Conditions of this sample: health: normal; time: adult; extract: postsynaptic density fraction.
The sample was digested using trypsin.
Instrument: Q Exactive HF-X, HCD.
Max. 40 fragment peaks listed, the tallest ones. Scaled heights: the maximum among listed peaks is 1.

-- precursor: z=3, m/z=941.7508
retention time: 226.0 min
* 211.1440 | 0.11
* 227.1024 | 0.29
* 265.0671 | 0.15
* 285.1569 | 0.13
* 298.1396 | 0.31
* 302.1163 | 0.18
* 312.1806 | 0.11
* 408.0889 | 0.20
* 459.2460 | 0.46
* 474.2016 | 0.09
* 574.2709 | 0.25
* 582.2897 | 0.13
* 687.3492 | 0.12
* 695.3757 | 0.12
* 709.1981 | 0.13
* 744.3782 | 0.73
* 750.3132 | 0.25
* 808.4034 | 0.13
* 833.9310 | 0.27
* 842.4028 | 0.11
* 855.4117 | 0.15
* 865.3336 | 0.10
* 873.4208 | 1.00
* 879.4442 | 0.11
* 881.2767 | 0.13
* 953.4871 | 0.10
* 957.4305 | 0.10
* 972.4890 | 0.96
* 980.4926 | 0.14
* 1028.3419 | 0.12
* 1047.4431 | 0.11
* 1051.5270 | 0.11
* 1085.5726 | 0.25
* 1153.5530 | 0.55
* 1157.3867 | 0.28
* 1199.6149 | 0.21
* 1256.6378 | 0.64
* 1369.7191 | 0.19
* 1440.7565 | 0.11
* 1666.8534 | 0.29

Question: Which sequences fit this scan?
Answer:
- MC(+58.01)DPGM(+15.99)TAFEPEALGNLVEGLDFHR (90%)
- M(+15.99)C(+58.01)DPGMTAFEPEALGNLVEGLDFHR (5%)

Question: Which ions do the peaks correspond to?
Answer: EP internal 227.1024, a2 265.0671, LGN internal 285.1569, PEA internal 298.1396, PGM(+15.99) internal 302.1163, y2 312.1806, b3 408.0889, y3 459.2460, PGM(+15.99)TA internal 474.2016, y4 574.2709, PEALGN internal 582.2897, b6 709.1981, y6 744.3782, y15++ 833.9310, y7-H2O 855.4117, y7 873.4208, b8 881.2767, y8 972.4890, b9 1028.3419, y9 1085.5726, b10 1157.3867, y10 1199.6149, y11 1256.6378, y12 1369.7191, y13 1440.7565, y15 1666.8534

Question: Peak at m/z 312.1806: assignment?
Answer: m/z 312.1806 is labelled y2, which refers to the last 2 residues (HR), charge 1+.